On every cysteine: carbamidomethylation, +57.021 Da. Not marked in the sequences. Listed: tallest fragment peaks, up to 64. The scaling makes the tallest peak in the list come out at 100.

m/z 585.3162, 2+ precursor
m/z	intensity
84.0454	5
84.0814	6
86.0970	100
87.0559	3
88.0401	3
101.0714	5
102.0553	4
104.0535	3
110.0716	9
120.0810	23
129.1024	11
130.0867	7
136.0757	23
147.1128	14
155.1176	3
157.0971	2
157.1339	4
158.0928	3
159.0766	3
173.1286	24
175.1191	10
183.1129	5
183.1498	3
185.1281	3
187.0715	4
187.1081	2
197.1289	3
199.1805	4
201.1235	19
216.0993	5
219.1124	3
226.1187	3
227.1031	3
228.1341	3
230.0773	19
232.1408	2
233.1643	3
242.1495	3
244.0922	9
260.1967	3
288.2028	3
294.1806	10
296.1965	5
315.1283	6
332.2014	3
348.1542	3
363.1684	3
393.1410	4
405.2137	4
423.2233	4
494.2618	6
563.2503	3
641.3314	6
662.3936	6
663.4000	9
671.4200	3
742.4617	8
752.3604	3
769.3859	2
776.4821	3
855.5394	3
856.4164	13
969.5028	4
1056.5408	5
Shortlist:
  LSLSQFAEFK: confident
Formula: C55H84N12O16 | Mass error: +4.3 ppm | Share of listed intensity explained: 62% | Bonds covered: 9 of 9 | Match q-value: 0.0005 | Protein: Protein-tyrosine-phosphatase (CELE_Y69A2AR.19, Q95XJ2) | Protein's organism: Caenorhabditis elegans
Annotation: Imm-E-18 (84.05) | Imm-K-17 (84.08) | Imm-L/I (86.10) | Imm-Q (101.07) | Imm-E (102.06) | Imm-F (120.08) | y1-18 (129.10) | y1-17 (130.09) | y1 (147.11) | a2 (173.13) | b2-18 (183.11) | b2 (201.12) | int(SQ) (216.10) | int(FA) (219.11) | y2 (294.18) | b3-18 (296.20) | int(FAE) (348.15) | int(SQF) (363.17) | y3-18 (405.21) | y3 (423.22) | y4 (494.26) | y5 (641.33) | y6-17 (752.36) | y6 (769.39) | y7 (856.42) | y8 (969.50) | y9 (1056.54)

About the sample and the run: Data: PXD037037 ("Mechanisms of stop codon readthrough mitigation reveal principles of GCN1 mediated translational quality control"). Species in the dataset: Caenorhabditis elegans and Homo sapiens. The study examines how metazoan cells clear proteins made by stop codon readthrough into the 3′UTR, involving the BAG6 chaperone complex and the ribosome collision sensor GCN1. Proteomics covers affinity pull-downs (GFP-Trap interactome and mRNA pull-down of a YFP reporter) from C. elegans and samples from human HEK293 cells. Protein cleavage by trypsin. The mass spectrometer used was Q Exactive HF, with HCD as the fragmentation method.